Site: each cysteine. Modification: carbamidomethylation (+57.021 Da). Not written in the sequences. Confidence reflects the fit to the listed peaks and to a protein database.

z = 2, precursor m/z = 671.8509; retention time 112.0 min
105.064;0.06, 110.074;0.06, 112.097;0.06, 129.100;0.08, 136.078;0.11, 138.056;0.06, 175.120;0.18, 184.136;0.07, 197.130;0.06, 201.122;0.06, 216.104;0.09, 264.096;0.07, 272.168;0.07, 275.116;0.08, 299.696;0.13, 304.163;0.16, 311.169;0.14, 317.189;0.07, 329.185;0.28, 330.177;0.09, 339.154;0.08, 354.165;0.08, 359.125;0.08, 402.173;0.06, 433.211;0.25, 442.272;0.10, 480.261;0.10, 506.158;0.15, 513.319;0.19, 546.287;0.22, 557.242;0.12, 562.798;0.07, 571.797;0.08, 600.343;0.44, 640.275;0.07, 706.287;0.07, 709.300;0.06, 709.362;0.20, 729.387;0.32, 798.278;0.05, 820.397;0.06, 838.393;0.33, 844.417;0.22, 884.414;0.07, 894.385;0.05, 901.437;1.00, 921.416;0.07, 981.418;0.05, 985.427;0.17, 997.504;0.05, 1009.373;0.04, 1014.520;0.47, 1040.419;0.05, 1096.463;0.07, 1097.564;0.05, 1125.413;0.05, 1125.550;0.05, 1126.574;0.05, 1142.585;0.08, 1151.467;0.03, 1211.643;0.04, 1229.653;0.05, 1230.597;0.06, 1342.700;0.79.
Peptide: ISQLGDESPAVAR
Confidence in the match: very high
PTMs: none; Elemental formula: C56H95N17O21; Calculated mass: 1341.6888 Da; Share of listed intensity explained: 53%; Neutral mass: 1341.687 Da
Identified fragments: 175.12 = y1, 513.32 = y5, 600.34 = y6, 729.39 = y7, 844.42 = y8, 901.44 = y9, 1014.52 = y10, 1142.59 = y11, 571.80 = y11^2, 201.12 = b2, 329.19 = b3, 442.27 = b4, 1097.56 = b11, 884.41 = y9-NH3, 997.50 = y10-NH3, 1125.55 = y11-NH3, 562.80 = y11-H2O^2, 311.17 = b3-H2O, 1342.70 = p
Likely interfering peptide: DDQM[Oxidation]EYLEER (2+, m/z 672.27): 304.16 = y2, 506.16 = b4, 546.29 = y4, 838.39 = y6, 985.43 = y7

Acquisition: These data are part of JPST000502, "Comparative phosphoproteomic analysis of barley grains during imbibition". Recorded for this sample: organism: Hordeum vulgare; strain: Golden Promise; material: embryo; extract: phosphopeptide enrichment (HAMMOC, titania). Digestion protease: trypsin. Run on TripleTOF 5600.